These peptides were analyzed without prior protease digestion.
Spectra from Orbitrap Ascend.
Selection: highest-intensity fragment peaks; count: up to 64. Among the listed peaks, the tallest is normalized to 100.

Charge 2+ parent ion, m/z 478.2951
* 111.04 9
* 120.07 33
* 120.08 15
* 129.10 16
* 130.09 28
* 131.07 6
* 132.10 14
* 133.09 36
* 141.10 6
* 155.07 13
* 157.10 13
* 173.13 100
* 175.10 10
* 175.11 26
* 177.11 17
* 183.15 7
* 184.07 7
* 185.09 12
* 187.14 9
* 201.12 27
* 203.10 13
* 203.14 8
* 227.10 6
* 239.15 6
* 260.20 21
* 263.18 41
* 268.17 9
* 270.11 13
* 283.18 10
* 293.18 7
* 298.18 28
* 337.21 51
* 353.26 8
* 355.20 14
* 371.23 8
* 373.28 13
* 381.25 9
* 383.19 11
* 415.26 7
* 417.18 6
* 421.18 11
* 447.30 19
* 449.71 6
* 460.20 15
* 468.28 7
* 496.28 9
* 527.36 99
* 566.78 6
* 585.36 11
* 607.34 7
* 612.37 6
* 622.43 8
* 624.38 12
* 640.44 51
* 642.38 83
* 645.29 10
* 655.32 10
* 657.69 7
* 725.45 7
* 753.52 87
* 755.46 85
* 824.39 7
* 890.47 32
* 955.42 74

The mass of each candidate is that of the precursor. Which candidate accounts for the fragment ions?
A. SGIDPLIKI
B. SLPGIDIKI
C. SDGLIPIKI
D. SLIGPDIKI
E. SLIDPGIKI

SLIGPDIKI (D). Matched b and y ions: 3 for A, 8 for B, 4 for C, 10 for D and 7 for E.

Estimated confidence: secure, 99%
Ion assignments: 132.10 y1, 173.13 a2, 201.12 b2, 260.20 y2, 268.17 internal IGP, 270.11 internal GPD, 293.18 y5^2+, 371.23 b4, 373.28 y3, 381.25 internal LIGP, 383.19 internal IGPD, 468.28 b5, 585.36 y5, 624.38 y6-18, 642.38 y6, 755.46 y7